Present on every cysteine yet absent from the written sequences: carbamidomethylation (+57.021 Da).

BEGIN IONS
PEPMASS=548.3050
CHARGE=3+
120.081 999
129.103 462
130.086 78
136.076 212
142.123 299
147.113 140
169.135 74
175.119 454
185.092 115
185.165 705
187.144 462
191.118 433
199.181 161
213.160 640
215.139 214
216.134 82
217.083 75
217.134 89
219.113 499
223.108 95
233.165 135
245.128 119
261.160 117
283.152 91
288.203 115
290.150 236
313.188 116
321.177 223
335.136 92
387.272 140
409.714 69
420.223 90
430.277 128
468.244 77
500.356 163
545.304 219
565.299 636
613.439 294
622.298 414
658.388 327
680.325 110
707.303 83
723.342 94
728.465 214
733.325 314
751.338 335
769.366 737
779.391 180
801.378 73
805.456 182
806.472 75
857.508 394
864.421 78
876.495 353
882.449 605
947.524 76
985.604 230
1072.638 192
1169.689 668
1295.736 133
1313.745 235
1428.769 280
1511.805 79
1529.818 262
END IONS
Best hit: ITDGSPSKEDLLVLR
Probability: 0.99
Competing matches: none in contention
Mods: none
Precursor error: -0.4 ppm
Bond coverage: 13 of 14
Protein match: Cohesin subunit SA-1 (STAG1, Q8WVM7)
Position in protein: 752-766
Species: Homo sapiens
Ion assignments:
| m/z | ion |
|---|---|
| 175.12 | y1 |
| 187.14 | a2 |
| 215.14 | b2 |
| 288.20 | y2 |
| 313.19 | internal PSK |
| 387.27 | y3 |
| 500.36 | y4 |
| 613.44 | y5 |
| 728.47 | y6 |
| 769.37 | b8-NH3 |
| 857.51 | y7 |
| 985.60 | y8 |
| 1072.64 | y9 |
| 1169.69 | y10 |
| 1295.74 | y12-H2O |
| 1313.75 | y12 |
| 1428.77 | y13 |
| 1511.81 | y14-H2O |
| 1529.82 | y14 |

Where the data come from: Sample species: Homo sapiens. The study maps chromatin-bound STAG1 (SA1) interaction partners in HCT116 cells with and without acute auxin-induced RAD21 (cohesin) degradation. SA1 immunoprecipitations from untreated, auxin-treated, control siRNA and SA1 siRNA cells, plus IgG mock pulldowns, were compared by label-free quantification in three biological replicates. Recorded for this sample: strain: HCT116 RAD21-mAID-mClover OsTIR1; material: chromatin-bound protein immunoprecipitate. The digestion used trypsin. Instrument used: Q Exactive. Fragment peaks have been charge-reduced to 1+ wherever their charge could be determined.